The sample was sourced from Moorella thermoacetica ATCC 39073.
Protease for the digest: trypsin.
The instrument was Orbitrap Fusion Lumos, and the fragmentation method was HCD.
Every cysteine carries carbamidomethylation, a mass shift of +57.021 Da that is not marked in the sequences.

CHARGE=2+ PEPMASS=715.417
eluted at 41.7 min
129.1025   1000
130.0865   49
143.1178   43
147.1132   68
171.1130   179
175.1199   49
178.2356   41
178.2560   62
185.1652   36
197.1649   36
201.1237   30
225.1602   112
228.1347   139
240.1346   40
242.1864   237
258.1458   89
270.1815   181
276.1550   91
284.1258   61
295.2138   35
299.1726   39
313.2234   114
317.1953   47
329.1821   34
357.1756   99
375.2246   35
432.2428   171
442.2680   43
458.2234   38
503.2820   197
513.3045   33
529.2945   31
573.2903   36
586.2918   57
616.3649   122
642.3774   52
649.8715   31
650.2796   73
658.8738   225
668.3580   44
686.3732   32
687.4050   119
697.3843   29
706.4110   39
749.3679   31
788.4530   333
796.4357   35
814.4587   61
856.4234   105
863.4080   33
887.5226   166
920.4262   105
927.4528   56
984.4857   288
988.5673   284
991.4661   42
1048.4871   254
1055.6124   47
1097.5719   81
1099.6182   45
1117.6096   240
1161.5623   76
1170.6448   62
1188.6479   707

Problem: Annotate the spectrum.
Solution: 147.1132 (y1 +K), 276.1550 (y2 +E), 375.2246 (y3 +V), 432.2428 (y4 +G), 503.2820 (y5 +A), 616.3649 (y6 +L), 687.4050 (y7 +A), 788.4530 (y8 +T), 887.5226 (y9 +V), 988.5673 (y10 +T), 1117.6096 (y11 +E), 1188.6479 (y12 +A), 658.8738 (y13^2+ +K), 242.1864 (b2 +LK), 313.2234 (b3 +A), 442.2680 (b4 +E), 642.3774 (b6 +TV), 814.4587 (b8 +TA), 1055.6124 (b11 +LAG), 129.1025 (y1-H2O), 130.0865 (y1-NH3), 258.1458 (y2-H2O), 1170.6448 (y12-H2O), 649.8715 (y13-H2O^2+), 225.1602 (b2-NH3), 295.2138 (b3-H2O), 706.4110 (precursor-H2O^2+), 201.1237 (int. TV), 228.1347 (int. AGV), 329.1821 (int. KAE), 357.1756 (int. AGVE)

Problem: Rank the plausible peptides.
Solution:
#1 LKAETVTALAGVEK [near certain, 99%]
Likely interfering peptide: VAVIGAGNVAM(ox)DAAR (2+), giving 171.1130 (b2), 175.1199 (y1), 270.1815 (b3), 317.1953 (y3), 863.4080 (y8), 920.4262 (y9), 991.4661 (y10), 1048.4871 (y11), 1161.5623 (y12)